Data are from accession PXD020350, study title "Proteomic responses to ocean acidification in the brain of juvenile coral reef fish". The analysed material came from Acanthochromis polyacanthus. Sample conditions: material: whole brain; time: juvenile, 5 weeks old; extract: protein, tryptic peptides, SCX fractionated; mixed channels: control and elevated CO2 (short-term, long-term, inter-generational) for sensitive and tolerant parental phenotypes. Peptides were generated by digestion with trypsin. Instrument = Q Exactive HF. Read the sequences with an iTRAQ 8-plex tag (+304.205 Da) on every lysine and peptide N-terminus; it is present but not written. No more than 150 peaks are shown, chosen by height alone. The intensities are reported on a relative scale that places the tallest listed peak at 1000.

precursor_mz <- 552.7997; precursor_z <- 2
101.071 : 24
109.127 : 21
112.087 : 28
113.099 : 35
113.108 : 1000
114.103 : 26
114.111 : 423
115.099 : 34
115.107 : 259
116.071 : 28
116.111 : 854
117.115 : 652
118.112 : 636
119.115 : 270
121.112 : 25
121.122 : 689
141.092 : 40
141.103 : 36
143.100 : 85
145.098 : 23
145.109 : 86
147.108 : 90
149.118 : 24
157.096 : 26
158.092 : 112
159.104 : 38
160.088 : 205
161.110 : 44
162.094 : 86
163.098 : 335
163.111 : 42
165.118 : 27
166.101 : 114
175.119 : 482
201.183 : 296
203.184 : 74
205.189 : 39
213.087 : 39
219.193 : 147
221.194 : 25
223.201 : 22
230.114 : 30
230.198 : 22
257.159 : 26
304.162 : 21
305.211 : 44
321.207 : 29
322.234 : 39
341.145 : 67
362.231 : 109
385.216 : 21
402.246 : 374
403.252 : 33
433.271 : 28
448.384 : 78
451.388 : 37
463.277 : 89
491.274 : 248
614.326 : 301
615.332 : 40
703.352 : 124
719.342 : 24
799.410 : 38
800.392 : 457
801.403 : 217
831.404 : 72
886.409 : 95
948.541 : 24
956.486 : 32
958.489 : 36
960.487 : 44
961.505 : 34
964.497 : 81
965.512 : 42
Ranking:
* GEPDQVR | probable
Molecular formula: C39[13C]7H77N14[15N]O16
Calculated monoisotopic mass: 1103.5878 Da
Mass error: -2.7 ppm
Bond coverage: 5 of 6
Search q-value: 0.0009
From protein: Peptidyl-prolyl cis-trans isomerase (A0A3Q1ELB2)
Location: 43-49
Organism: Acanthochromis polyacanthus
Neutral mass: 1103.585 Da
Stretches of unproven order: P3-D4
Ion assignments:
m/z 101.071: Q immonium
m/z 112.087: R-17 immonium
m/z 113.108: tag reporter
m/z 114.103: tag reporter
m/z 114.111: tag reporter
m/z 115.107: tag reporter
m/z 116.111: tag reporter
m/z 117.115: tag reporter
m/z 118.112: tag reporter
m/z 119.115: tag reporter
m/z 121.112: tag reporter
m/z 121.122: tag reporter
m/z 158.092: y1-17
m/z 175.119: y1
m/z 257.159: y2-17
m/z 305.211: tag ion
m/z 341.145: int PDQ
m/z 362.231: b1
m/z 385.216: y3-17
m/z 402.246: y3
m/z 403.252: y3 M+1
m/z 463.277: a2
m/z 491.274: b2
m/z 614.326: y5
m/z 615.332: y5 M+1
m/z 703.352: b4
m/z 831.404: b5